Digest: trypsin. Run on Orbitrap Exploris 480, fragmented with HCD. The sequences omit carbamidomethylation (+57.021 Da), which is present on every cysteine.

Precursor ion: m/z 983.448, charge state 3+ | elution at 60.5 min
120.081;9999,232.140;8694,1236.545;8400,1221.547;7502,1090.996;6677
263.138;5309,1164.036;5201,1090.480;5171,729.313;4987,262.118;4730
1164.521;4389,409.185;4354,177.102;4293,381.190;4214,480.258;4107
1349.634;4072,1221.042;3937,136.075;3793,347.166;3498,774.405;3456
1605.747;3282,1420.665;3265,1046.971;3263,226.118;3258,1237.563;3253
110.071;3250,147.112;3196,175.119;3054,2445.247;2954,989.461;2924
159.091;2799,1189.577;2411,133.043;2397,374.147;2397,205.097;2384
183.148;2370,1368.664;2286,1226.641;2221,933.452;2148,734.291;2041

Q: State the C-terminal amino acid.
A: R (arginine).

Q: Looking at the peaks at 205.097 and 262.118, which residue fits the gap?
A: Here the gap is 57.021, a match for glycine (G) with its residue mass of 57.021.

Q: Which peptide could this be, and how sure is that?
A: GFGFVNFSDETAANAAISEMDGKELN(+0.98)GR
Estimated probability: 99%

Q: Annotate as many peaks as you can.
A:
m/z 120.081: imm(F)
m/z 175.119: y(1)
m/z 177.102: a(2)
m/z 205.097: b(2)
m/z 232.140: y(2)
m/z 262.118: b(3)
m/z 347.166: y(3)
m/z 381.190: a(4)
m/z 409.185: b(4)
m/z 774.405: y(7)
m/z 989.461: y(19)++
m/z 1046.971: y(20)++
m/z 1090.480: y(21)++
m/z 1164.036: y(22)++
m/z 1221.042: y(23)++
m/z 1221.547: y(23)++ isotope
m/z 1236.545: y(11)
m/z 1349.634: y(12)
m/z 1420.665: y(13)
m/z 1605.747: y(15)

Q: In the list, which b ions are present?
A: b2, b3 and b4.

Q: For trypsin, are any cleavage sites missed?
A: The number of missed sites is 1: after K23.

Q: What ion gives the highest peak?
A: m/z 120.081, ion imm(F), the immonium ion of phenylalanine.

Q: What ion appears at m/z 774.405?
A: That's y(7) at m/z 774.405, in other words the last 7 residues (GKELNGR), charge 1+.